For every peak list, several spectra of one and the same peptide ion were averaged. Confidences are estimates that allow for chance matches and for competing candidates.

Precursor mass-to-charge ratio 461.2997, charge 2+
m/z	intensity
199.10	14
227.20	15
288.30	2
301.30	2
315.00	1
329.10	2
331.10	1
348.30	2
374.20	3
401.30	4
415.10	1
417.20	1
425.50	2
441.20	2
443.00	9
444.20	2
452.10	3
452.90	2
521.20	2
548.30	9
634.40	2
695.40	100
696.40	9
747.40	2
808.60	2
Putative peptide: IIFFLLR (99%)
Formula: C48H76N10O8 | Backbone bonds with an ion: 4 of 6 | Protein's organism: Schizosaccharomyces pombe
Peak annotations: 199.10: a2; 227.20: b2; 288.30: y2; 348.30: y5 2+; 374.20: b3; 401.30: y3; 548.30: y4; 634.40: b5; 695.40: y5; 696.40: y5 13C

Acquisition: Taxonomy: Schizosaccharomyces pombe. Peptides were fragmented with CID. Fragment masses are of low resolution, good to about 0.5 m/z.